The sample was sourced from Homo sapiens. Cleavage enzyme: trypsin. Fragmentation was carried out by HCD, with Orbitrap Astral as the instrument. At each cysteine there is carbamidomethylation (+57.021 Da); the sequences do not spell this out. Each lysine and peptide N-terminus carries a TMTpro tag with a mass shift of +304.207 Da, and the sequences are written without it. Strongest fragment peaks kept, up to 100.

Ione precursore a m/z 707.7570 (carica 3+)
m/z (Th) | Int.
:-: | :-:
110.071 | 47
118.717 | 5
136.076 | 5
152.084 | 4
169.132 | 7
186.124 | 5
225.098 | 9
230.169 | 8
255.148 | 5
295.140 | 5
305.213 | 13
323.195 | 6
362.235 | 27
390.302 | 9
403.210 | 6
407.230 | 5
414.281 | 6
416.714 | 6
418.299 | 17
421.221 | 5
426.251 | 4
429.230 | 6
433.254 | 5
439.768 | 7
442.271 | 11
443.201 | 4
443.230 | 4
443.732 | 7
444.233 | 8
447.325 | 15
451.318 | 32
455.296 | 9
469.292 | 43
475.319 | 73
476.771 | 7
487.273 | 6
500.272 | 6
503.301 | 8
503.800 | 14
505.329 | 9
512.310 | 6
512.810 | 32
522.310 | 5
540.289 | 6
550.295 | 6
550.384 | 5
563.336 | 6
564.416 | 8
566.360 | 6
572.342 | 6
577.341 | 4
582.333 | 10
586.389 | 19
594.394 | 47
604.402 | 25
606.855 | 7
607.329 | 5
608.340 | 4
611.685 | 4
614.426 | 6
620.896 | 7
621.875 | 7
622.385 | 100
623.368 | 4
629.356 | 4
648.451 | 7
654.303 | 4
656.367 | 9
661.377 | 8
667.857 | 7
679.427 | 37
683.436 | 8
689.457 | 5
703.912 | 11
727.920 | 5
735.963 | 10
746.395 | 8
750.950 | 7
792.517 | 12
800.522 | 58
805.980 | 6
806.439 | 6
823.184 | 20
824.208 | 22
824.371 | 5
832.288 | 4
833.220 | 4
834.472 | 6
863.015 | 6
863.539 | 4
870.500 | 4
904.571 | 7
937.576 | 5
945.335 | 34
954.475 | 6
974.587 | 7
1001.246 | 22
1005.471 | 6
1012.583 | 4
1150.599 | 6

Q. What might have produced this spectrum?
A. {"ISVPVHSFASLN[+0.9840]IK": "almost certain, 98%"}

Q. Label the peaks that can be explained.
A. 110.07 is immonium H | 305.21 is intact tag | 390.30 is a1 | 418.30 is b1 | 421.22 is int PVHS | 433.25 is int VPVH | 443.20 is int HSFA | 451.32 is y1 | 469.29 is b6²⁺ | 503.80 is b7-H2O²⁺ | 505.33 is b2 | 512.81 is b7²⁺ | 577.34 is b8-H2O²⁺ | 586.39 is b3-H2O | 604.40 is b3 | 656.37 is b10-H2O²⁺ | 661.38 is y9²⁺ | 679.43 is y3 | 683.44 is b4-H2O | 792.52 is y4 | 800.52 is b5 | 937.58 is b6